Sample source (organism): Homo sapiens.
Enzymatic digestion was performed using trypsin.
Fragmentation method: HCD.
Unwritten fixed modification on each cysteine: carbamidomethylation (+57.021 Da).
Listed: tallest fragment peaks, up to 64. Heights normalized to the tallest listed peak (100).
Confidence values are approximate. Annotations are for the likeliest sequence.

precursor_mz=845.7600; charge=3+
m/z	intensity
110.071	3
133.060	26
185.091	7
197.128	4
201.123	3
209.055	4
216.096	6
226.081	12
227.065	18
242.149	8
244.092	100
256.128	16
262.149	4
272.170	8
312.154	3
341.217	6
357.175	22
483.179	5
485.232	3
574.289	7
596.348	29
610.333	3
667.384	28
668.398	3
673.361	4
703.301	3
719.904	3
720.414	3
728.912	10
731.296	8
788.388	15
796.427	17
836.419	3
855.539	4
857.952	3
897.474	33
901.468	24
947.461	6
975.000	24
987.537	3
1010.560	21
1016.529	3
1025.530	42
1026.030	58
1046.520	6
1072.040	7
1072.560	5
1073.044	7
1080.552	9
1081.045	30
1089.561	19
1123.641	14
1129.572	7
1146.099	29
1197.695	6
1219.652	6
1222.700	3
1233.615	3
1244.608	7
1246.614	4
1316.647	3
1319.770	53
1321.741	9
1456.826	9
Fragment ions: y2 +PR = 272.170 | y5 +PLN = 596.348 | y6 +A = 667.384 | y7 +E = 796.427 | y8 +T = 897.474 | y9 +L = 1010.560 | y10 +L = 1123.641 | y11 +V = 1222.700 | y12 +P = 1319.770 | y13 +H = 1456.826 | y13^2 = 728.912 | y15^2 +EE = 857.952 | y16^2 +S = 901.468 | y17^2 +F = 975.000 | y18^2 +T = 1025.530 | y19^2 +Q = 1089.561 | y20^2 +L = 1146.099 | b2 +DQ = 244.092 | b3 +L = 357.175 | b4 +Q = 485.232 | y13-H2O^2 = 719.904 | y18-H2O^2 = 1016.529 | y19-H2O^2 = 1080.552 | y19-NH3^2 = 1081.045 | b2-H2O = 226.081 | b2-NH3 = 227.065 | a2 = 216.096 | int. PV = 197.128 | int. QL = 242.149 | int. SEEH = 483.179 | immonium H = 110.071 | y18^2 13C = 1026.030
Potential peptides:
1. DQLQTFSEEHPVLLTEAPLNPR via the M+1 peak (prob. 0.90)
PTMs: none
Monoisotopic mass: 2533.2813 Da
Protein match: Alpha-centractin (ACTR1A, P61163)
Residues: 97-118
Protein's organism: Homo sapiens
Precursor neutral mass: 2534.258 Da (M+1 peak)